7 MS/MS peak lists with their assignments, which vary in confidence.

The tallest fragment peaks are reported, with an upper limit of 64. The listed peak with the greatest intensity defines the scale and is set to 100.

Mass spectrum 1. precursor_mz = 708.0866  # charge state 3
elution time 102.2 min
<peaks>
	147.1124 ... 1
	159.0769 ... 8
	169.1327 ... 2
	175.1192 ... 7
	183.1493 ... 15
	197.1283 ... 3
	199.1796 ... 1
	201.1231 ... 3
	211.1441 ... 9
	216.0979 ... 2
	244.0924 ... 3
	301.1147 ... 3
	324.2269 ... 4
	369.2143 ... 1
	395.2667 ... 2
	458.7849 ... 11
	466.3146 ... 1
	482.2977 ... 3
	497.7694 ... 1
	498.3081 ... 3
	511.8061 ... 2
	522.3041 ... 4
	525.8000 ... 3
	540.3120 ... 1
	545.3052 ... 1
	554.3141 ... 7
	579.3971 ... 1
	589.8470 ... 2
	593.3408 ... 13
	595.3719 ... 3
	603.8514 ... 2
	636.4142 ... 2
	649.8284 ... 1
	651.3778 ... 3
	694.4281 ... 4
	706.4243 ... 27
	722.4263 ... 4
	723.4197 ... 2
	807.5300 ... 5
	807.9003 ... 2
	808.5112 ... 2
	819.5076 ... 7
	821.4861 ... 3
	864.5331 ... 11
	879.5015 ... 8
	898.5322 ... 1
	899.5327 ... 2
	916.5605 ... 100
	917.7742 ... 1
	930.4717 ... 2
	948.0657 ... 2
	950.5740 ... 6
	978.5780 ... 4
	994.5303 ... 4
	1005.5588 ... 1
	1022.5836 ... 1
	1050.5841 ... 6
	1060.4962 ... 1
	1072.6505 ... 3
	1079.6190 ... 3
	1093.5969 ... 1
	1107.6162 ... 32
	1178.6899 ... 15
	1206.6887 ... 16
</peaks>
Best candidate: IDLRPVLGE(cam)GVPILASFLR
Probability correct: 70%
Measured neutral mass: 2121.238 Da
Peak labels: 159.0769 = int. AS, 169.1327 = int. PV-CO, 175.1192 = y1, 183.1493 = int. PI-CO, 197.1283 = int. PV, 201.1231 = a2, 211.1441 = int. PI, 216.0979 = int. GE(cam)-CO, 244.0924 = int. GE(cam), 301.1147 = int. GE(cam)G, 324.2269 = int. PIL, 395.2667 = int. PILA, 458.7849 = y8++, 466.3146 = int. LRPV, 482.2977 = int. PILAS, 498.3081 = b4, 522.3041 = y4, 525.8000 = b9++, 545.3052 = b10-H2O++, 554.3141 = b10++, 593.3408 = y5, 603.8514 = b11++, 694.4281 = b6, 706.4243 = y6, 819.5076 = y7, 864.5331 = b8, 899.5327 = y8-NH3, 916.5605 = y8, 1050.5841 = b9, 1072.6505 = y10, 1079.6190 = a10, 1107.6162 = b10, 1178.6899 = a11, 1206.6887 = b11

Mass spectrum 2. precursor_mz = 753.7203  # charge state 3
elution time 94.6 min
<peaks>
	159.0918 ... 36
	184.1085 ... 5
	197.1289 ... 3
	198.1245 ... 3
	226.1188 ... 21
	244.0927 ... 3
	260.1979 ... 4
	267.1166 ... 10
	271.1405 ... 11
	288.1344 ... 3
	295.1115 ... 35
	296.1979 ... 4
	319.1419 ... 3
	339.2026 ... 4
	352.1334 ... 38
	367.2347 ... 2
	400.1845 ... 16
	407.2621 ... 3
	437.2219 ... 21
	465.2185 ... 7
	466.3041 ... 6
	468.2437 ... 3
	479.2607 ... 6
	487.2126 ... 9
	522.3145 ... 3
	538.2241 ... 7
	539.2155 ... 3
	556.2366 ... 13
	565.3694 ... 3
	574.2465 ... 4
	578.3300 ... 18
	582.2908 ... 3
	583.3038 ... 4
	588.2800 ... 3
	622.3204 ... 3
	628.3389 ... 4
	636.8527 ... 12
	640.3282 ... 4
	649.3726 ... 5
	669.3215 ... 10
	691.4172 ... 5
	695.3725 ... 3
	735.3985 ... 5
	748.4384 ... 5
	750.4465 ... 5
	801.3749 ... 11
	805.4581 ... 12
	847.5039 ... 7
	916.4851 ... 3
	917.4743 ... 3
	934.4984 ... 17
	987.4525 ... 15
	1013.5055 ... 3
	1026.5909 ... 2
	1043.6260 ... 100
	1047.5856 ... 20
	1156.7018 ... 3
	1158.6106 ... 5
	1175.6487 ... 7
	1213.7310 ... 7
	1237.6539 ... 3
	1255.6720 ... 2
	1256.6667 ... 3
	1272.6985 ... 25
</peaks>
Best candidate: (cam)-VNESSLNWPQLENIGNFIK
Probability correct: 75%
Measured neutral mass: 2258.139 Da
Peak labels: 159.0918 = imm W, 198.1245 = int. PQ-CO, 226.1188 = int. PQ, 244.0927 = int. NE, 260.1979 = y2, 271.1405 = b2, 319.1419 = int. GNF, 339.2026 = int. PQL, 400.1845 = b3, 407.2621 = y3, 468.2437 = int. PQLE, 487.2126 = b4, 556.2366 = b5-H2O, 574.2465 = b5, 578.3300 = y5, 582.2908 = int. PQLEN, 628.3389 = y11-NH3++, 636.8527 = y11++, 669.3215 = b6-H2O, 691.4172 = y6, 695.3725 = int. PQLENI, 801.3749 = b7, 805.4581 = y7, 916.4851 = y8-H2O, 917.4743 = y8-NH3, 934.4984 = y8, 987.4525 = b8, 1047.5856 = y9, 1158.6106 = y10-NH3, 1175.6487 = y10, 1255.6720 = y11-NH3, 1256.6667 = y11-NH3 isotope, 1272.6985 = y11

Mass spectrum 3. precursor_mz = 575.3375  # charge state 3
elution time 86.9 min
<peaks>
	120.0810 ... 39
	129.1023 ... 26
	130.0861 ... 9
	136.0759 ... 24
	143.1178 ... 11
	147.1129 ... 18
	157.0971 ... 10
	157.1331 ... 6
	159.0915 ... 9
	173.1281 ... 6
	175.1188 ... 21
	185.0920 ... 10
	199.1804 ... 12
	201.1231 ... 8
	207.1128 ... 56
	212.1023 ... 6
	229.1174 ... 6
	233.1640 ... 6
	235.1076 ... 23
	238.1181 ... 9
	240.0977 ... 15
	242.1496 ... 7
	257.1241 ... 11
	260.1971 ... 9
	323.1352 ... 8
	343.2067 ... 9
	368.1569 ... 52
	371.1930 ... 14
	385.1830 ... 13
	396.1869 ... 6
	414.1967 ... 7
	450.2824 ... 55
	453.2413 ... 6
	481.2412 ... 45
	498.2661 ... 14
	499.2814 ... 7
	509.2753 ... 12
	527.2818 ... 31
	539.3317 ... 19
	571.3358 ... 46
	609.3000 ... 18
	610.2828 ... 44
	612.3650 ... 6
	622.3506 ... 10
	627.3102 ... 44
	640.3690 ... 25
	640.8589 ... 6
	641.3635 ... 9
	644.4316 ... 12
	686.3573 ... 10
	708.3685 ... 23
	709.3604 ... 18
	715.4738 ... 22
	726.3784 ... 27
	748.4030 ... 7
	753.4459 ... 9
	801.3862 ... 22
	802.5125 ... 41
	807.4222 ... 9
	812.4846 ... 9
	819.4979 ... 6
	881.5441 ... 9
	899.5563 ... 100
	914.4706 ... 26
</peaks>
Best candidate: (cam)-QAQIEVVPSASALIIK
Probability correct: 25%
Measured neutral mass: 1722.991 Da
Peak labels: 129.1023 = y1-H2O, 130.0861 = y1-NH3, 147.1129 = y1, 157.0971 = int. PS-CO, 185.0920 = int. PS, 201.1231 = int. EV-CO, 229.1174 = int. EV, 240.0977 = b2-NH3, 242.1496 = int. QI, 257.1241 = b2, 260.1971 = y2, 368.1569 = b3-NH3, 371.1930 = int. QIE, 385.1830 = b3, 414.1967 = int. PSASA, 450.2824 = y9++, 481.2412 = b4-NH3, 498.2661 = b4, 527.2818 = int. PSASAL, 609.3000 = b5-H2O, 610.2828 = b5-NH3, 627.3102 = b5, 644.4316 = y6, 708.3685 = b6-H2O, 715.4738 = y7, 726.3784 = b6, 881.5441 = y9-H2O, 899.5563 = y9

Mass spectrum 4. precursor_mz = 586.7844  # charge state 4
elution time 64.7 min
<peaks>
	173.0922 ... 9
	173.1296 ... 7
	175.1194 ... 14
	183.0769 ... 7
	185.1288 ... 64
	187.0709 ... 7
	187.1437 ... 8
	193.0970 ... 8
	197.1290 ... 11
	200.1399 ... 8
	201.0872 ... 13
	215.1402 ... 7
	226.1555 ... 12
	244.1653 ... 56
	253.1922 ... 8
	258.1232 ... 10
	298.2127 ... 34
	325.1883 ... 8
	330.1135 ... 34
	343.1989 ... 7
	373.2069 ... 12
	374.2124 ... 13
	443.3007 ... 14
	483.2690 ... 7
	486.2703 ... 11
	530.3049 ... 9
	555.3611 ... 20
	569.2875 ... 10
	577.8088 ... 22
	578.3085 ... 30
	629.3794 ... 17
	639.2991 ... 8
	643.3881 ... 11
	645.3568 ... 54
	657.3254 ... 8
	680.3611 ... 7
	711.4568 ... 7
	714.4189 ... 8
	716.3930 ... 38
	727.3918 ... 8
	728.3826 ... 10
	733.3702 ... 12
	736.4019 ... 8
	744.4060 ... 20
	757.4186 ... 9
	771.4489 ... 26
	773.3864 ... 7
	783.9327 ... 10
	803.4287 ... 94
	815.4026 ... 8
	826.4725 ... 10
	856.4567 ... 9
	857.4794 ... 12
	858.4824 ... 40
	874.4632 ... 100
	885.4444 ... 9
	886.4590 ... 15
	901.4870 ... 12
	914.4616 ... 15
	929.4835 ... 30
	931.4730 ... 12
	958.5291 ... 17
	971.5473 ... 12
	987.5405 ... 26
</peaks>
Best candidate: no reliable match
Measured neutral mass: 2343.108 Da

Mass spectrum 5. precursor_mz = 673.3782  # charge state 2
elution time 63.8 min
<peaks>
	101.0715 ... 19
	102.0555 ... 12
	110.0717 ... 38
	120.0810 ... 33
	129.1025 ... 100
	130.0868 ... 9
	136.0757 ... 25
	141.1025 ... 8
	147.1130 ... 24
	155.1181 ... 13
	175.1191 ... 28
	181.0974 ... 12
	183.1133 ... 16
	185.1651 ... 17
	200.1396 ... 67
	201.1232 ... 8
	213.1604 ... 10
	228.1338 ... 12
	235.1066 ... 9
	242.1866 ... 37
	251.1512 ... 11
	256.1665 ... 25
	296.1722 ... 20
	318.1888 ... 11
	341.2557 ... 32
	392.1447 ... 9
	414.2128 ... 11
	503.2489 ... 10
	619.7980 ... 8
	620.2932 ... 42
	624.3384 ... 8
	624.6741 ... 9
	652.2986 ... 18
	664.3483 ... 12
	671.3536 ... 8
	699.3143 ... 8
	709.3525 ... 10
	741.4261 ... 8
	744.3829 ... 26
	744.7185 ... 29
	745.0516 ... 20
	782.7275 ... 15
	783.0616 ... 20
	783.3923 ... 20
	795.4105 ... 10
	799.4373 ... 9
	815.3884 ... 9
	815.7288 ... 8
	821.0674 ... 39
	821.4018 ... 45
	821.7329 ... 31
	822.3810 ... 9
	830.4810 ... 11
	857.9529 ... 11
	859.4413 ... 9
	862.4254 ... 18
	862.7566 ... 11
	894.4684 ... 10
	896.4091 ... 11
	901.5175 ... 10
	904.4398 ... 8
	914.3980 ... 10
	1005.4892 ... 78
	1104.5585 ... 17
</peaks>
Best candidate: none found
Measured neutral mass: 1344.742 Da

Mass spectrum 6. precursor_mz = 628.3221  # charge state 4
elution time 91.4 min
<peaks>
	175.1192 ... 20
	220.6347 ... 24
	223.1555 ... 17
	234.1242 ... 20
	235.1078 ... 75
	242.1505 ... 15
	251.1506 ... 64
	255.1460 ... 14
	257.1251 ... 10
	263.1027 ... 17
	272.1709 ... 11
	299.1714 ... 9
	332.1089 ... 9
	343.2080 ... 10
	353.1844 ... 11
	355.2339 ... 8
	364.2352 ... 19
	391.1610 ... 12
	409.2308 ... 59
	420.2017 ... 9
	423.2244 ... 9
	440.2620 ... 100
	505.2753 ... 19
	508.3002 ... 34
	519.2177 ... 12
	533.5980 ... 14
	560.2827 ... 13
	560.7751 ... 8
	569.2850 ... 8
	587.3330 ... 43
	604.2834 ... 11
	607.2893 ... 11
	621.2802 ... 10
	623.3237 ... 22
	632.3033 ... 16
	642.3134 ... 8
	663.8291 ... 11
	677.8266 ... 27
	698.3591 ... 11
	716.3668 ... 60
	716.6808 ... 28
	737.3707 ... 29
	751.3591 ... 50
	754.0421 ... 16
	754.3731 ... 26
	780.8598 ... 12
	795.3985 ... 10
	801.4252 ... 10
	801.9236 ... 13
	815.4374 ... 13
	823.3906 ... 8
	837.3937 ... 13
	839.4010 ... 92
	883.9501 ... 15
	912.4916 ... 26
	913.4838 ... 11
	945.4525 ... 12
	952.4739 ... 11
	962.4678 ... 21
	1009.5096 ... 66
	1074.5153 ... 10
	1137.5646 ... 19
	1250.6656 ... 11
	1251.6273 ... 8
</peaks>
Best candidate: LHLSGIDANPNALFPPVEFPAPR with a potassium ion in place of a proton (+37.956 Da) (unlocalised)
Probability correct: 90%
Measured neutral mass: 2509.259 Da
Peak labels: 175.1192 = y1, 220.6347 = y4++, 223.1555 = a2, 251.1506 = b2, 255.1460 = y2-NH3, 272.1709 = y2, 299.1714 = int. NAL, 343.2080 = y3, 364.2352 = b3, 423.2244 = int. PPVE, 440.2620 = y4, 505.2753 = y9++, 587.3330 = y5, 621.2802 = b12++, 677.8266 = b13++, 698.3591 = y6-H2O, 716.3668 = y6, 751.3591 = b14++, 815.4374 = y7, 839.4010 = b16-H2O++, 912.4916 = y8, 945.4525 = y17++, 962.4678 = b18++

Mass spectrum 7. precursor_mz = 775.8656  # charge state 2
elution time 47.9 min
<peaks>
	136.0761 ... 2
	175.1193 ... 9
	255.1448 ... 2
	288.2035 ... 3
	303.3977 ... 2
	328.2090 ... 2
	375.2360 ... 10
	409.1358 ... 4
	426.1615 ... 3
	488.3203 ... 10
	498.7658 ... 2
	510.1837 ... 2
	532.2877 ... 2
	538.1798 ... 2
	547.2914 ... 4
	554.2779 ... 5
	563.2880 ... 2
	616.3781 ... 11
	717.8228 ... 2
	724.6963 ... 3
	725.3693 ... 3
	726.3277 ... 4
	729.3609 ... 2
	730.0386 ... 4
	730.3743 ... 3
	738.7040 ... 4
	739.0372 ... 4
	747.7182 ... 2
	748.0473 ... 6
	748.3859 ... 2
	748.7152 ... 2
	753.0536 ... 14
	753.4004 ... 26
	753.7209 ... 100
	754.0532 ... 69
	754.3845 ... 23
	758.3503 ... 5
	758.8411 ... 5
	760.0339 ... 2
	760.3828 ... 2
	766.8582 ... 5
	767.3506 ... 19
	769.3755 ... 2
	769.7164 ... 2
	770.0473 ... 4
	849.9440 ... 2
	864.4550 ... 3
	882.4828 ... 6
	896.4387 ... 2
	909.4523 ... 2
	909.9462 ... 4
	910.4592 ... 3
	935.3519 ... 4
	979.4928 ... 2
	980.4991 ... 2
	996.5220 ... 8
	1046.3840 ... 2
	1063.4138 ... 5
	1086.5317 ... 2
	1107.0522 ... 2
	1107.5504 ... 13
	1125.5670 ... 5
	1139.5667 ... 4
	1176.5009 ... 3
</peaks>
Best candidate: VD(-h2o)NDENEHQLSLR
Probability correct: 45%
Not ruled out: VDND(-h2o)ENEHQLSLR 45%
Measured neutral mass: 1549.717 Da
Peak labels for the first candidate: 175.1193 = y1, 288.2035 = y2, 375.2360 = y3, 409.1358 = b4-NH3, 426.1615 = b4, 488.3203 = y4, 498.7658 = y8++, 538.1798 = b5-NH3, 554.2779 = y9-H2O++, 563.2880 = y9++, 616.3781 = y5, 717.8228 = y12-NH3++, 726.3277 = y12++, 766.8582 = p-H2O++, 767.3506 = p-NH3++, 882.4828 = y7, 935.3519 = b8, 979.4928 = y8-NH3, 996.5220 = y8, 1046.3840 = b9-NH3, 1063.4138 = b9, 1107.5504 = y9-H2O, 1125.5670 = y9, 1176.5009 = b10

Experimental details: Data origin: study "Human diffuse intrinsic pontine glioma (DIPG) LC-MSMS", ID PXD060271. Sample source (organism): Homo sapiens. The protease used was trypsin. Setup: Q Exactive HF, HCD.